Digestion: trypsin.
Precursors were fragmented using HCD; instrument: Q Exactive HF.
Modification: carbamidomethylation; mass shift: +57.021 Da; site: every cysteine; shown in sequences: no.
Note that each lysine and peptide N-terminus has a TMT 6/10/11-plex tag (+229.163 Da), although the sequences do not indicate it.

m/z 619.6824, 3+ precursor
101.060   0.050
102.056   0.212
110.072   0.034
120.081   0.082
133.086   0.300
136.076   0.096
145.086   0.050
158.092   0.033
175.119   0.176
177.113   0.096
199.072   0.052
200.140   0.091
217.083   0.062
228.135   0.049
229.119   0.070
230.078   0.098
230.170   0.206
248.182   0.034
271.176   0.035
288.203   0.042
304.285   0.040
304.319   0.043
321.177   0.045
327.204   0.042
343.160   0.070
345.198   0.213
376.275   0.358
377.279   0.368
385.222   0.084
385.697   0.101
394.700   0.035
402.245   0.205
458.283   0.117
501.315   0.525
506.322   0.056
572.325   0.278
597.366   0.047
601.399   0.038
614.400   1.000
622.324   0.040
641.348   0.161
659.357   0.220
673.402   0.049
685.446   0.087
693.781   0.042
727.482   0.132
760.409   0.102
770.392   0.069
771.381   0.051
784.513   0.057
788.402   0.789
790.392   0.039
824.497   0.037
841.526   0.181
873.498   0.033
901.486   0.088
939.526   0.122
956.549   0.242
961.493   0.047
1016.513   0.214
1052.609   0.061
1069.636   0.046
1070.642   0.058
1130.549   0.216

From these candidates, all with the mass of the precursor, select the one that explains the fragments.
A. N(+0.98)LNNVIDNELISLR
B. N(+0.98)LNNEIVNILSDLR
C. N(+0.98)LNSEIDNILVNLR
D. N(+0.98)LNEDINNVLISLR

C = N(+0.98)LNSEIDNILVNLR. Matches among the b and y ions: 6 for A, 5 for B, 17 for C and 6 for D.

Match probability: 0.99
Assignments: imm E at 102.06 | y1-NH3 at 158.09 | y1 at 175.12 | int. SE-H2O at 199.07 | int. LN-CO at 200.14 | int. SE at 217.08 | int. LN at 228.14 | int. ID at 229.12 | int. DN at 230.08 | cleaved tag at 230.17 | y2-NH3 at 271.18 | y2 at 288.20 | int. LVN at 327.20 | int. IDN at 343.16 | b1 at 345.20 | y3-NH3 at 385.22 | y3 at 402.25 | b2 at 458.28 | y4 at 501.32 | b3 at 572.33 | y5-NH3 at 597.37 | y5 at 614.40 | b4-H2O at 641.35 | b4 at 659.36 | y6 at 727.48 | a5 at 760.41 | b5-H2O at 770.39 | b5-NH3 at 771.38 | b5 at 788.40 | y7-NH3 at 824.50 | y7 at 841.53 | b6 at 901.49 | y8-NH3 at 939.53 | y8 at 956.55 | b7 at 1016.51 | y9-NH3 at 1052.61 | y9 at 1069.64 | y9 13C at 1070.64 | b8 at 1130.55